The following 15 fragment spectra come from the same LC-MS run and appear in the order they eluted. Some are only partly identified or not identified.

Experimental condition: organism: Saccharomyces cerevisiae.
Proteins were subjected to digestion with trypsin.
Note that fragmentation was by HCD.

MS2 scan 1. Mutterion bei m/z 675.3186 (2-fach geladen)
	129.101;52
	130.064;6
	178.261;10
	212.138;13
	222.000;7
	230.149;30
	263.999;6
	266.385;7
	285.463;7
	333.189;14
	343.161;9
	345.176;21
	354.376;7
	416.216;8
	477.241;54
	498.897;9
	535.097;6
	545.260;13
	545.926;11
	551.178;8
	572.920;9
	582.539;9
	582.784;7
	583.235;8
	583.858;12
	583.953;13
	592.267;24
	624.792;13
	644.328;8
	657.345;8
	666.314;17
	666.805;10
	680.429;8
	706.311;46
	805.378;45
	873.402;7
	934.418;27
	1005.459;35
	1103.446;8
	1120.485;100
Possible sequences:
- TKDAEVNN[Deamidated]GSSAR - 0.99
Matched intensity: 70%; Cleavages seen: 9 of 12
Fragment ions: 212.138 is b2-H2O, 230.149 is b2, 333.189 is y3, 343.161 is int EVN, 345.176 is b3, 416.216 is b4, 477.241 is y5, 545.260 is b5, 592.267 is y6, 624.792 is y12++, 644.328 is b6, 666.314 is parent-H2O++, 666.805 is parent-NH3++, 706.311 is y7, 805.378 is y8, 873.402 is b8, 934.418 is y9, 1005.459 is y10, 1103.446 is y11-NH3, 1120.485 is y11

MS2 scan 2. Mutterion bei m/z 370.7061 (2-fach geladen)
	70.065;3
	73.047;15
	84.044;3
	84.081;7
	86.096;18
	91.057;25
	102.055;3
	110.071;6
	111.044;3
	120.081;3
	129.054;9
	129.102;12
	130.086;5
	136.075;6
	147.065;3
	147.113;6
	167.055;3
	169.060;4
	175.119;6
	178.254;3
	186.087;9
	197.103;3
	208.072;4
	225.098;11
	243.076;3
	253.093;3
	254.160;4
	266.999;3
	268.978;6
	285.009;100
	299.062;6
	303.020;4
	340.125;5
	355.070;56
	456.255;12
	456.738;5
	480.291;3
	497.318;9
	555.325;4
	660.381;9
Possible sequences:
- GQVPSPR - 0.25
- ANVAHTK - 0.10
The fragments do not clearly separate these candidates.
Fragment ions (first sequence): 70.065 is immonium P, 84.044 is immonium Q-NH3, 169.060 is b2-NH3, 175.119 is y1, 186.087 is b2, 254.160 is y2-H2O, 456.255 is y4, 555.325 is y5

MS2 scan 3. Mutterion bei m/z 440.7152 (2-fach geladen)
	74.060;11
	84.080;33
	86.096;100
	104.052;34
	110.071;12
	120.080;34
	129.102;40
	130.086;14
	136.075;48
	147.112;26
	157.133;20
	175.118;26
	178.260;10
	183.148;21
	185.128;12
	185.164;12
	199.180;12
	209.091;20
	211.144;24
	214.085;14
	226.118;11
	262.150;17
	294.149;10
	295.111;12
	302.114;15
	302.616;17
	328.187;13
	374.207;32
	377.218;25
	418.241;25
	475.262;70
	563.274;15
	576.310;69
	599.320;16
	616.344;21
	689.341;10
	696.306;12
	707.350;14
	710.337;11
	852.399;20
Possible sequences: unidentified

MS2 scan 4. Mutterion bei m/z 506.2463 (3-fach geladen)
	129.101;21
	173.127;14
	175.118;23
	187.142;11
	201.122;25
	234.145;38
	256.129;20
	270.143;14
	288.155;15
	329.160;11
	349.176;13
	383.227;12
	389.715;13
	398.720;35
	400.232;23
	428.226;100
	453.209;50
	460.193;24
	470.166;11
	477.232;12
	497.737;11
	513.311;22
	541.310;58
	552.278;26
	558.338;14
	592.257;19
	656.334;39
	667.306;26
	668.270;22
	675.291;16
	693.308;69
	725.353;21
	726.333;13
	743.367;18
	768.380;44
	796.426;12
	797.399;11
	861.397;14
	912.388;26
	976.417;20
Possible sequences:
- RDGVLDSVT[Dehydrated]DQDSK - 0.45
- RDGVLDS[Dehydrated]VTDQDSK - 0.30
These differ only in where the modification sits.
Fragment ions (first sequence): 129.101 is y1-H2O, 234.145 is y2, 270.143 is int SVT[Dehydrated], 329.160 is b3, 349.176 is y3, 400.232 is a4, 428.226 is b4, 477.232 is y4, 513.311 is a5, 541.310 is b5, 592.257 is y5, 656.334 is b6, 675.291 is y6, 725.353 is b7-H2O, 726.333 is b7-NH3, 743.367 is b7, 861.397 is y8, 976.417 is y9

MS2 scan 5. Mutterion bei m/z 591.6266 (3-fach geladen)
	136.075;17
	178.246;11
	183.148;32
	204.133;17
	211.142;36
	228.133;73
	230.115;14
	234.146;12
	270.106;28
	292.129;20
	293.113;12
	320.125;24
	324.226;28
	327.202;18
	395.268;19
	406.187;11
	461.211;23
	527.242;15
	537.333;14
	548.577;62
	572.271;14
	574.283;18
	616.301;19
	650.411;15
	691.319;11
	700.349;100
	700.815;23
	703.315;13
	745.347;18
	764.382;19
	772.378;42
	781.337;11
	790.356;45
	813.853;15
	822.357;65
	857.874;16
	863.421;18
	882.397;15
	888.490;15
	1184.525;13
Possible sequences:
- TQSEAIEHISSAISN[Deamidated]GK - 0.55
Fragment ions: 204.133 is y2, 230.115 is b2, 406.187 is y4, 572.271 is y11++, 764.382 is y8, 772.378 is y15++

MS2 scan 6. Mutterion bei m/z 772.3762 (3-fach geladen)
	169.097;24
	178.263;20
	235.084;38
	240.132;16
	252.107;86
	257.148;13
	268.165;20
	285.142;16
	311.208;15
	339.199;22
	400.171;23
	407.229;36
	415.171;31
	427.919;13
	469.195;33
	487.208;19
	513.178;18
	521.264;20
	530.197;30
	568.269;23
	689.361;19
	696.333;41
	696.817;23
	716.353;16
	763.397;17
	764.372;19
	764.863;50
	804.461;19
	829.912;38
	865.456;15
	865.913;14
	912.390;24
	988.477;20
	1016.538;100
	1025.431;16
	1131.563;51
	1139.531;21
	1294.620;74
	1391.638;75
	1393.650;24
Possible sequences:
- [Acetyl]-LEDSVAPAVPTETIKEDSDEK - 0.40
Fragment ions: 257.148 is a2, 268.165 is int VAP, 285.142 is b2, 400.171 is b3, 469.195 is b4-H2O, 487.208 is b4, 568.269 is b5-H2O, 696.333 is y12++, 829.912 is y15++, 1294.620 is y11, 1391.638 is y12

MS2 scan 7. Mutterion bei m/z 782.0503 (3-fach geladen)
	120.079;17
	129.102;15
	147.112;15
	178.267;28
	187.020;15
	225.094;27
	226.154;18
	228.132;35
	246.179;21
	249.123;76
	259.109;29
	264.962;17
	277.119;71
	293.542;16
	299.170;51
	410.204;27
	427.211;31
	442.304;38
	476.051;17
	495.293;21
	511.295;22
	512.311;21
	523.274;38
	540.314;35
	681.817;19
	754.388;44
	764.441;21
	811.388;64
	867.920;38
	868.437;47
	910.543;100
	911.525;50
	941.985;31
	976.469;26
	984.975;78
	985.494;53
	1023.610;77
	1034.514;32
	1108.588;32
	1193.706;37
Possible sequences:
- EFVSFLN[Deamidated]SSHSPYHTVHNIK - 0.80
Fragment ions: 120.079 is immonium F, 129.102 is y1-H2O, 147.112 is y1, 249.123 is a2, 259.109 is b2-H2O, 277.119 is b2, 511.295 is y4, 811.388 is y14++, 867.920 is y15++, 976.469 is y17-NH3++, 984.975 is y17++, 1034.514 is y18++, 1108.588 is y9

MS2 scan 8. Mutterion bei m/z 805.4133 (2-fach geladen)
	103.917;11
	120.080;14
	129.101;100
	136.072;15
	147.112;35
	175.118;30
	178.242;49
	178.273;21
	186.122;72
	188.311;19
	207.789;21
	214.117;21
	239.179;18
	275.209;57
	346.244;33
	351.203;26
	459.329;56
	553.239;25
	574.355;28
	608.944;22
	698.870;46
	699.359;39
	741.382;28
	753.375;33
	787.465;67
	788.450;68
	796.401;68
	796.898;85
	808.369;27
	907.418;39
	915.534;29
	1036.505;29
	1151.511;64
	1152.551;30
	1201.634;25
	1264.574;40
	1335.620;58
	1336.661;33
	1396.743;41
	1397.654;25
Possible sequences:
- NVDDHNLVEDLAKK - 0.99
Matched intensity: 56%; Cleavages seen: 9 of 13
Fragment ions: 129.101 is y1-H2O, 147.112 is y1, 186.122 is a2, 214.117 is b2, 275.209 is y2, 346.244 is y3, 459.329 is y4, 574.355 is y5, 698.870 is y12++, 796.401 is parent-H2O++, 796.898 is parent-NH3++, 808.369 is b7, 907.418 is b8, 915.534 is y8, 1151.511 is b10, 1264.574 is b11, 1335.620 is b12

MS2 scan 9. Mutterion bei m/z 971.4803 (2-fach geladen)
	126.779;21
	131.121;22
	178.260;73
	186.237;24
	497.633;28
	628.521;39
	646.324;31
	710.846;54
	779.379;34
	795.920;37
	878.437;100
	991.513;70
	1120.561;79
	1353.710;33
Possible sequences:
- KFQESNSEILWSPYGR isolated at M+1 - 0.50
Fragment ions: 878.437 is y7, 1120.561 is y9

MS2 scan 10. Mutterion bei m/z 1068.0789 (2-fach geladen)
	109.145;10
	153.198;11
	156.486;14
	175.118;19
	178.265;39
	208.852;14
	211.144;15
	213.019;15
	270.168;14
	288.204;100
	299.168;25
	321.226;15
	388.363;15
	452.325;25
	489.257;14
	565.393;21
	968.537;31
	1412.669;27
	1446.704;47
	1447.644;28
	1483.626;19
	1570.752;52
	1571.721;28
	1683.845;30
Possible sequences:
- KPILISAAEEDHIFPAN[Deamidated]LR - 0.90
Matched intensity: 50%; Cleavages seen: 6 of 18
Fragment ions: 175.118 is y1, 211.144 is int PI, 288.204 is y2, 321.226 is b3-H2O, 452.325 is b4, 968.537 is y8, 1412.669 is y12, 1570.752 is y14, 1683.845 is y15

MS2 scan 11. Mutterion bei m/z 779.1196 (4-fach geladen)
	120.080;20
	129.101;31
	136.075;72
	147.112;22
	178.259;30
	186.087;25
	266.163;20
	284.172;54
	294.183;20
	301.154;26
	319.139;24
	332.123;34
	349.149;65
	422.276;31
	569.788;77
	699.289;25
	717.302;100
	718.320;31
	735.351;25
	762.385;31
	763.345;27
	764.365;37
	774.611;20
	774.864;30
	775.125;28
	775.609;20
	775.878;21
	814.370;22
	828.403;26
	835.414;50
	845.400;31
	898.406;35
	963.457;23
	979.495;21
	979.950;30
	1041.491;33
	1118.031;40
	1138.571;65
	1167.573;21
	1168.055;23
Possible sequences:
- QGYLGNFVNNEIHYYYPPVKPQGC[+47.9847]HK - 0.35
Fragment ions: 120.080 is immonium F, 129.101 is y1-H2O, 136.075 is immonium Y, 147.112 is y1, 186.087 is b2, 266.163 is y2-H2O, 284.172 is y2, 294.183 is int PPV, 319.139 is int GNF, 332.123 is b3-NH3, 349.149 is b3, 422.276 is int PPVK, 569.788 is y10++, 717.302 is y6, 735.351 is b13-NH3++, 763.345 is b7-NH3, 774.611 is parent-H2O++++, 774.864 is parent-NH3++++, 814.370 is y13++, 845.400 is y7, 898.406 is b15-NH3++, 979.950 is b16-NH3++, 1118.031 is y18++, 1138.571 is y10, 1167.573 is y19++

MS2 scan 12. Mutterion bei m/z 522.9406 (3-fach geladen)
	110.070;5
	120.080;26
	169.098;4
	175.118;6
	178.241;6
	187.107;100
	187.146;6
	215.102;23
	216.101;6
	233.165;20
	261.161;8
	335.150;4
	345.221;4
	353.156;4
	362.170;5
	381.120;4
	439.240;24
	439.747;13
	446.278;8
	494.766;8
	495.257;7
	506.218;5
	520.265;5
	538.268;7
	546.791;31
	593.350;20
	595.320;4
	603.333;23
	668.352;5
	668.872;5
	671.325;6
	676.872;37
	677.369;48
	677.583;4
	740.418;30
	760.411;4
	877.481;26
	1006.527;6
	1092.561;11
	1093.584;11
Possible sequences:
- DVFLSQHFFTGLR - 0.75
Fragment ions: 110.070 is immonium H, 120.080 is immonium F, 175.118 is y1, 187.107 is a2, 215.102 is b2, 216.101 is int SQ, 261.161 is int FL, 345.221 is y3, 362.170 is b3, 439.240 is y7++, 446.278 is y4, 494.766 is y8-NH3++, 538.268 is y9-NH3++, 546.791 is y9++, 593.350 is y5, 603.333 is y10++, 668.352 is y11-NH3++, 676.872 is y11++, 677.369 is y11++ isotope, 740.418 is y6, 877.481 is y7, 1092.561 is y9

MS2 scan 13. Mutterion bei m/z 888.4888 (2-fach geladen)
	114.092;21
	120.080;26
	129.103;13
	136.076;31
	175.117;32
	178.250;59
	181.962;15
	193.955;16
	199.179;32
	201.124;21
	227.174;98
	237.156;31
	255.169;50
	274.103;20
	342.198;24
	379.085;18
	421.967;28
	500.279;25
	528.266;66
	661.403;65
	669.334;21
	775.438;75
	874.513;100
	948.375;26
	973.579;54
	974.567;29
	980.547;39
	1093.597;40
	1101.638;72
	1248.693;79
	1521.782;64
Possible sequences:
- [Acetyl]-VLSGEFQVVNPYLLR - 0.80
Fragment ions: 114.092 is a1, 120.080 is immonium F, 136.076 is immonium Y, 175.117 is y1, 201.124 is int LS, 227.174 is a2, 237.156 is b2-H2O, 255.169 is b2, 274.103 is int SGE, 342.198 is b3, 528.266 is b5, 661.403 is y5, 775.438 is y6, 874.513 is y7, 973.579 is y8, 1101.638 is y9, 1248.693 is y10, 1521.782 is y13

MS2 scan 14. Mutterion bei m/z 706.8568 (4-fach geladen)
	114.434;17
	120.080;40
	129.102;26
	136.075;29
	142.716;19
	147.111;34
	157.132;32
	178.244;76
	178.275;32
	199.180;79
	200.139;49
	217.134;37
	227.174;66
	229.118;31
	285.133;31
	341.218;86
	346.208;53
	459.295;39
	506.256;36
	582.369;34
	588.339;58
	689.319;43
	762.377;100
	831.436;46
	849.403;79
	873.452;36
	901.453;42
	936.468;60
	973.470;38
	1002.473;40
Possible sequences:
- LLNIQIFETIYHASMEASC[+71.0371]ELAQK isolated at M+1 - 0.90
Fragment ions: 120.080 is immonium F, 129.102 is y1-H2O, 136.075 is immonium Y, 147.111 is y1, 199.180 is a2, 227.174 is b2, 341.218 is b3, 346.208 is y3, 459.295 is y4, 582.369 is b5, 588.339 is y5, 762.377 is y6, 849.403 is y7

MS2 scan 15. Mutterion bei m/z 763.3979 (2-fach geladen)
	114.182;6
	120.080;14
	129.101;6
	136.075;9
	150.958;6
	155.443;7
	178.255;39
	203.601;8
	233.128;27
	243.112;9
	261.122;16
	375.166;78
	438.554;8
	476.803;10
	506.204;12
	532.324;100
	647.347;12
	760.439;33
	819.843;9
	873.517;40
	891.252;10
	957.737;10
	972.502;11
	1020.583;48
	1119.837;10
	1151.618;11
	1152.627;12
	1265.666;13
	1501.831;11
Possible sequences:
- [Acetyl]-AFNMFILDPIFR - 0.85
Matched intensity: 73%; Cleavages seen: 7 of 11
Fragment ions: 120.080 is immonium F, 233.128 is a2, 243.112 is b2-H2O, 261.122 is b2, 375.166 is b3, 506.204 is b4, 532.324 is y4, 647.347 is y5, 760.439 is y6, 873.517 is y7, 1020.583 is y8, 1151.618 is y9, 1152.627 is y9 isotope, 1265.666 is y10